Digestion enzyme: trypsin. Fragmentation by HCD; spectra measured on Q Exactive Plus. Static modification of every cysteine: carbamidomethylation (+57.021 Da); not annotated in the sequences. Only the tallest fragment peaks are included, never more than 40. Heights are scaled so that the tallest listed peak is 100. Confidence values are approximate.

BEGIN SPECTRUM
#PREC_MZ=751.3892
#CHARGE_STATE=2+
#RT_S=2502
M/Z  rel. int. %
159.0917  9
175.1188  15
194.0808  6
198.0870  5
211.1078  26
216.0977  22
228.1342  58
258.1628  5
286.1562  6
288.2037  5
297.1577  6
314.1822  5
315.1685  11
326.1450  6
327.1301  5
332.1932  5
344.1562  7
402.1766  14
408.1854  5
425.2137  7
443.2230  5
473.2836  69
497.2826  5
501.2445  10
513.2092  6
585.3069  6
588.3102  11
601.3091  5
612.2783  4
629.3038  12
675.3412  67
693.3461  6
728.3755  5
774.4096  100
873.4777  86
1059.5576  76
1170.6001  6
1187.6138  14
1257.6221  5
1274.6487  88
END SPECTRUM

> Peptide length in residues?
13 residues long.

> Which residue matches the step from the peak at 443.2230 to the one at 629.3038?
gap=186.0808; residue=tryptophan (W); residue mass=186.0793

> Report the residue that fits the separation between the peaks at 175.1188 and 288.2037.
The gap is 113.0849, which matches leucine or isoleucine (L/I), residue mass 113.0841.

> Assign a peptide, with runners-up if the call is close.
VQSQWVVSDGQLR (0.99)

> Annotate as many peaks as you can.
* 175.1188 = y1
* 288.2037 = y2
* 473.2836 = y4
* 588.3102 = y5
* 675.3412 = y6
* 774.4096 = y7
* 873.4777 = y8
* 1059.5576 = y9
* 1187.6138 = y10
* 1274.6487 = y11
* 228.1342 = b2
* 315.1685 = b3
* 443.2230 = b4
* 629.3038 = b5
* 728.3755 = b6
* 1170.6001 = y10-NH3
* 585.3069 = y10-H2O^2+
* 1257.6221 = y11-NH3
* 693.3461 = y12-NH3^2+
* 211.1078 = b2-NH3
* 297.1577 = b3-H2O
* 425.2137 = b4-H2O
* 612.2783 = b5-NH3
* 601.3091 = a5
* 198.0870 = int QS-H2O
* 216.0977 = int QS
* 286.1562 = int WV
* 326.1450 = int QSQ-H2O
* 344.1562 = int QSQ
* 402.1766 = int SQW
* 501.2445 = int SQWV
* 159.0917 = immonium W

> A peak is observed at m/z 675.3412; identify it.
The ion at m/z 675.3412 is y6, corresponding to the last 6 residues (SDGQLR), charge 1+.

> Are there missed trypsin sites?
Missed sites: 0.

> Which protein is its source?
Exocyst complex component EXO70B2 (EXO70B2, Q9LMJ4), residues 530 to 542 (other genes whose proteins hold it: 3).